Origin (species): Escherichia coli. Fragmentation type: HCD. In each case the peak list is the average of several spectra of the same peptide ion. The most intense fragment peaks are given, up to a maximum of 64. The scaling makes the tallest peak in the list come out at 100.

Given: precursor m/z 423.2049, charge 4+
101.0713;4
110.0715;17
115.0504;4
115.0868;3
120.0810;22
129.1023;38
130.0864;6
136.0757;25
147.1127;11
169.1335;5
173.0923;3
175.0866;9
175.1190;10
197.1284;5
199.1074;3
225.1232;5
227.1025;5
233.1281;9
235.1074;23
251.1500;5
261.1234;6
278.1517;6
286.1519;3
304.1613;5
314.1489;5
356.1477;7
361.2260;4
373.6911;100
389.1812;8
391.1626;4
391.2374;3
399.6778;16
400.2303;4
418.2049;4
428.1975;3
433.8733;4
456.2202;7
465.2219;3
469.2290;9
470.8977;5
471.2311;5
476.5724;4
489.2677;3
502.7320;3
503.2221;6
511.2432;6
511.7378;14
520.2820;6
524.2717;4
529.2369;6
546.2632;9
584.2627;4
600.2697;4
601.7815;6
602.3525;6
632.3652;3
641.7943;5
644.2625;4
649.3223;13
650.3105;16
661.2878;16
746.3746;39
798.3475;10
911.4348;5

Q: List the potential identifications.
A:
1) DFKPYQLHDQNER: secure

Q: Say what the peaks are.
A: y1 at 175.12, y2 at 304.16, y3 at 418.20, y4 at 546.26, y5 at 661.29, y6 at 798.35, y6²⁺ at 399.68, y7 at 911.43, y7²⁺ at 456.22, y9²⁺ at 601.78, y10²⁺ at 650.31, y10³⁺ at 433.87, y11³⁺ at 476.57, y2-H2O at 286.15, y4-NH3 at 529.24, y5-NH3 at 644.26, y6-NH3²⁺ at 391.16, y8-H2O²⁺ at 511.24, y8-NH3²⁺ at 511.74, y10-NH3²⁺ at 641.79, a2 at 235.11, PYQ internal at 389.18, imm Q at 101.07, imm H at 110.07, imm F at 120.08, imm Y at 136.08

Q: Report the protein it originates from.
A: Glucose-1-phosphatase (agp, P19926), residues 323 to 335.